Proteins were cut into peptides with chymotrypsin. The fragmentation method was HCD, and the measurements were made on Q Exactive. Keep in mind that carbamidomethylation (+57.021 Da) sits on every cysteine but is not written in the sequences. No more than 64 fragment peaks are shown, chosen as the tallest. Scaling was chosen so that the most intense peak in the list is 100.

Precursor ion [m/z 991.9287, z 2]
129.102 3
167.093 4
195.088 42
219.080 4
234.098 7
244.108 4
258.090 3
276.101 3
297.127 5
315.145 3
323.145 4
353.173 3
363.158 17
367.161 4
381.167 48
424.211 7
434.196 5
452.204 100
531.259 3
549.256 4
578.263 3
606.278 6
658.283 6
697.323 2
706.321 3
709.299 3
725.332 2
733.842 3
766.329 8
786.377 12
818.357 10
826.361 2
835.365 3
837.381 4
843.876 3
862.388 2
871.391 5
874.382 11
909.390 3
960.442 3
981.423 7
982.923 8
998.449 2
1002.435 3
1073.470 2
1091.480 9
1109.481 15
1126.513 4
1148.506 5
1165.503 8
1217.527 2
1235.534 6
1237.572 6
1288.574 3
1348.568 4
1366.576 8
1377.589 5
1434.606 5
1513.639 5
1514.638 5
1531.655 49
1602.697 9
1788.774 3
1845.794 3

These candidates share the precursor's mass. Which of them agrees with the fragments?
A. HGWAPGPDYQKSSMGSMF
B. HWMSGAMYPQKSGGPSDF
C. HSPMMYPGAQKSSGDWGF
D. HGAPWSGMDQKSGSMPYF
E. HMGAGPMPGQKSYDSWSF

Answer: A
The counts of b and y ions that match are 23 for A, 2 for B, 2 for C, 6 for D and 2 for E.

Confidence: very strong, 99%
Labelled peaks: {"y2": 297.127, "y8": 874.382, "y9": 1002.435, "y10": 1165.503, "y12": 1377.589, "y13": 1434.606, "y14": 1531.655, "y14^2": 766.329, "y15": 1602.697, "y16": 1788.774, "y17": 1845.794, "b2": 195.088, "b3": 381.167, "b4": 452.204, "b5": 549.256, "b6": 606.278, "b8": 818.357, "b9": 981.423, "b10": 1109.481, "b11": 1237.572, "b13^2": 706.321, "b16^2": 843.876, "b17^2": 909.390, "y14-H2O": 1513.639, "y14-NH3": 1514.638, "b3-H2O": 363.158, "b4-H2O": 434.196, "b13-H2O^2": 697.323, "b16-NH3^2": 835.365, "a2": 167.093, "a3": 353.173, "a4": 424.211, "precursor-H2O^2": 982.923, "SM internal": 219.080, "GW internal": 244.108, "SMG-H2O internal": 258.090, "SMG internal": 276.101, "GWA internal": 315.145, "PGPD internal": 367.161, "PGPDYQ internal": 658.283}